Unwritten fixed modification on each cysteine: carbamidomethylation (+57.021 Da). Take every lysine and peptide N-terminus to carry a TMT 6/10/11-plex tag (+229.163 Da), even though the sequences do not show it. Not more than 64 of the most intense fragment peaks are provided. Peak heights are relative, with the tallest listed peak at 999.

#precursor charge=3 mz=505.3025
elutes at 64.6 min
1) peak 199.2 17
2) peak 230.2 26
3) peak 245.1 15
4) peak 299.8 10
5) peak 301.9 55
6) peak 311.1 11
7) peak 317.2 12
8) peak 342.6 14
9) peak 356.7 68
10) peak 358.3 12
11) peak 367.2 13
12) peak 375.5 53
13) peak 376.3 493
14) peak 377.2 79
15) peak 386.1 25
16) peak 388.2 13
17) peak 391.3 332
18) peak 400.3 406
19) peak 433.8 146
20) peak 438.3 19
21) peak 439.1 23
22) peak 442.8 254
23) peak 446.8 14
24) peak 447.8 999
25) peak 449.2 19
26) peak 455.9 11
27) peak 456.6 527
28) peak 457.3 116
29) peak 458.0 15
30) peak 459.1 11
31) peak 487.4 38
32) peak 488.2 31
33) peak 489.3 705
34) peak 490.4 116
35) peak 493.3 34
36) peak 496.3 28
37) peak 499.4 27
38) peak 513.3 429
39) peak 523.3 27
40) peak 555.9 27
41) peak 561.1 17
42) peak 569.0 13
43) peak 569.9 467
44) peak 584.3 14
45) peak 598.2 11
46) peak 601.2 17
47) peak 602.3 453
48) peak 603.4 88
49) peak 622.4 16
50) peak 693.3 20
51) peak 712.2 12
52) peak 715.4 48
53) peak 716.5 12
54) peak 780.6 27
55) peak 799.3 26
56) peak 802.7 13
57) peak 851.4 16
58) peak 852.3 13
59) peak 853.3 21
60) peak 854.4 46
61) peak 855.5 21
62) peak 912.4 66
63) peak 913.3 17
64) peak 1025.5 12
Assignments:
b6-H2O++	447.8
y2	489.3
b6++	456.6
y1	376.3
b8++	569.9
y3	602.3
b7++	513.3
b5++	400.3
b5-H2O++	391.3
y2 isotope	490.4
y3 isotope	603.4
y1 isotope	377.2
b4++	356.7
b6	912.4
y3++	301.9
y4	715.4
p-H2O+++	499.4
b5	799.3
b6 isotope	913.3
y4 isotope	716.5
Shortlist:
1. HACNSLLLK 0.99
Modified residues: only the fixed ones
Monoisotopic mass: 1512.8852 Da
Cleavages seen: 5 of 8
Neutral mass: 1512.886 Da

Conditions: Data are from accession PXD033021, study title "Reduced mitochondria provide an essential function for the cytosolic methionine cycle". Sample origin: Paratrimastix pyriformis. Sample conditions: material: cells; tmt channels: differential centrifugation subcellular fractions (LOPIT). Proteolytic enzyme: trypsin. For these measurements the instrument was Orbitrap Fusion and fragmentation was done by CID. Fragments were measured at unit resolution, so match them within 0.5 m/z.